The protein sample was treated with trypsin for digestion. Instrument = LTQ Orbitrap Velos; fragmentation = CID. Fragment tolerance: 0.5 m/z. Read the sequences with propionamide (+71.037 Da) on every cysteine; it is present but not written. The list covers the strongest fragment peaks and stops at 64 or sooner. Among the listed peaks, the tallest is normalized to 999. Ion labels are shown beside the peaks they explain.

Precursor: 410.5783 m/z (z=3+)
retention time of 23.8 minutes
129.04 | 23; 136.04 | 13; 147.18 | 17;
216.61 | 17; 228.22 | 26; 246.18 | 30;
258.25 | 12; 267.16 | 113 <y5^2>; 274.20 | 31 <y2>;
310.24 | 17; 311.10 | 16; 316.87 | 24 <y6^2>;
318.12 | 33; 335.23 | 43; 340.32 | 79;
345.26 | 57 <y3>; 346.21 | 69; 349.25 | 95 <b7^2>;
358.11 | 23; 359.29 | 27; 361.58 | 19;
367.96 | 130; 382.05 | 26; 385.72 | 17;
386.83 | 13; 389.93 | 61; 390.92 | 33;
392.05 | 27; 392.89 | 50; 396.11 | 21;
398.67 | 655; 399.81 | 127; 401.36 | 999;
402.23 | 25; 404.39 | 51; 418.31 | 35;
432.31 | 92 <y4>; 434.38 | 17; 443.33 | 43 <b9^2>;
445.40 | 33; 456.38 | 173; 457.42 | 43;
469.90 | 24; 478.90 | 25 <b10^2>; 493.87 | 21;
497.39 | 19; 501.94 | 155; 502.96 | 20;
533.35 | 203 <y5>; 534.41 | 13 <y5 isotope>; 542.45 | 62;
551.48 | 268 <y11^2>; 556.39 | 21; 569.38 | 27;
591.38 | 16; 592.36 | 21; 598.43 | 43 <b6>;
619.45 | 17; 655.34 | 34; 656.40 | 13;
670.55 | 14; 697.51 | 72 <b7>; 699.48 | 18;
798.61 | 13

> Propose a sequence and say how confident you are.
* KPGITTVTSAVR - almost certain, 99%

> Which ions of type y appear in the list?
y2, y3, y4, y5, y6 and y11.

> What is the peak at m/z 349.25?
The ion b7^2 gives the peak at m/z 349.25; it corresponds to the first 7 residues (KPGITTV), charge 2+.

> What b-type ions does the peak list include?
b6, b7, b9 and b10.